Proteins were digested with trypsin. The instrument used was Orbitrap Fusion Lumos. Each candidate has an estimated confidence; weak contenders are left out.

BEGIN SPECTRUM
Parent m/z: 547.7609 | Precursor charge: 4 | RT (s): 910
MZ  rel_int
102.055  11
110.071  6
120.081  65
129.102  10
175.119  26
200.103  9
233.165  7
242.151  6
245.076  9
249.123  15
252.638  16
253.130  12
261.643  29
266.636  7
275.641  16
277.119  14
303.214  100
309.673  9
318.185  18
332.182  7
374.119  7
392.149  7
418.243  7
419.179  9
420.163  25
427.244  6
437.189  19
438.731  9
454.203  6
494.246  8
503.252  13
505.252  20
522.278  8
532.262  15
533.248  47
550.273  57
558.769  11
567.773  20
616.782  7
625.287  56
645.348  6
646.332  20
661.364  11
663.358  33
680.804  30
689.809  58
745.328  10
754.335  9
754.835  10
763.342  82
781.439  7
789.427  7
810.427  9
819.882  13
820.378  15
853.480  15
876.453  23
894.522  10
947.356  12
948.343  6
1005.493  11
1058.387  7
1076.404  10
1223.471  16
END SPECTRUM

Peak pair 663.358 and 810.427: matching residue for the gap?
The gap equals 147.069 and corresponds to phenylalanine (F), which has a residue mass of 147.068.

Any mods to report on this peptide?
Nope.

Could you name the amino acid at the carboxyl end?
Arginine, symbol R.

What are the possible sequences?
QGHNILFEDEESQDKDKR 0.99

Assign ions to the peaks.
imm(E) at 102.055, imm(H) at 110.071, imm(F) at 120.081, y1 at 175.119, internal-ED at 245.076, internal-FE-28 at 249.123, b5-18^2+ at 266.636, b5^2+ at 275.641, internal-FE at 277.119, y2 at 303.214, b6^2+ at 332.182, internal-EDE at 374.119, y3 at 418.243, b4-18 at 419.179, b4-17 at 420.163, b4 at 437.189, y7^2+ at 438.731, y8-18^2+ at 494.246, y8^2+ at 503.252, a5 at 522.278, b5-18 at 532.262, b5-17 at 533.248, b5 at 550.273, y9-18^2+ at 558.769, y9^2+ at 567.773, y10^2+ at 625.287, b6-18 at 645.348, b6-17 at 646.332, y5 at 661.364, b6 at 663.358, y11-18^2+ at 680.804, y11^2+ at 689.809, y12-18^2+ at 754.335, y12-17^2+ at 754.835, y12^2+ at 763.342, y6 at 789.427, b7 at 810.427, y13^2+ at 819.882, y13^2+ iso1 at 820.378, y7 at 876.453, y8 at 1005.493

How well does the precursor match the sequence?
theoretical_mz=547.7621; error=-2.2 ppm.

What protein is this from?
FixS-related protein (VC_1436, Q9KS25), residues 37 to 54.

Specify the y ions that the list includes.
y1, y2, y3, y5, y6, y7, y8, y9, y10, y11, y12 and y13.

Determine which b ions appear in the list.
b4, b5, b6 and b7.